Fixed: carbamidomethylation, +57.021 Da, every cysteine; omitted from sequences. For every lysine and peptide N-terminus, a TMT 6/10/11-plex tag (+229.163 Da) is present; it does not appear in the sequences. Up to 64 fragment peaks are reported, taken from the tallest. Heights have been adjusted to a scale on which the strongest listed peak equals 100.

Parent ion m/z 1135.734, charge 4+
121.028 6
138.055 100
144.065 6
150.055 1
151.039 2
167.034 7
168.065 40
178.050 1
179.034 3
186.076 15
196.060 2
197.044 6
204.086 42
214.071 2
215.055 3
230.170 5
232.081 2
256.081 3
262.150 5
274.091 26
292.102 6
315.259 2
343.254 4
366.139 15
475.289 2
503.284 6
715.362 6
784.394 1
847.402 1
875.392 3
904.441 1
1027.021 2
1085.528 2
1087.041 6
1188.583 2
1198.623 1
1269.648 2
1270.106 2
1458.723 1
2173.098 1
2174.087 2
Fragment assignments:
262.150 → y_2+
343.254 → b_1+
503.284 → b_2+
715.362 → b_4+
875.392 → b_5+
1085.528 → b_7+
1198.623 → b_8+
1269.648 → b_9+
315.259 → a_1+
475.289 → a_2+
847.402 → a_5+
138.055 → oxonium HexNAc fragment
144.065 → oxonium HexNAc fragment
168.065 → oxonium HexNAc-2H2O
186.076 → oxonium HexNAc-H2O
204.086 → oxonium HexNAc
274.091 → oxonium NeuAc-H2O
292.102 → oxonium NeuAc
366.139 → oxonium HexHexNAc
1087.041 → Y1++
1188.583 → Y2++
230.170 → whole tag
Proposed peptide: LCPDCPLLAPLN[Glycan:HexNAc5Hex6NeuAc2]DSR
Conf.: 90%
Lower-ranked matches: none close
Elemental formula: C179[13C]4H300N29[15N]O97S2
Explained intensity: 86%
Backbone bonds with an ion: 8 of 14
Protein match: Alpha-2-HS-glycoprotein (AHSG, P12763)
Location: 145-159
Taxon: Bos taurus
Observed mass: 4538.907 Da
Residues the ladder does not order: P3-D4, P6-L7, P10-D13, S14-R15

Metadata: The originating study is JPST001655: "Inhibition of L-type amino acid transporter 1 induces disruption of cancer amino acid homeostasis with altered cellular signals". Species: Homo sapiens. Recorded for this sample: material: biliary tract cancer cells; strain: KKU-100; time: 30 min; extract: Fe(III)-IMAC phosphopeptide enrichment. Proteins were proteolysed with trypsin. Spectra from Q Exactive.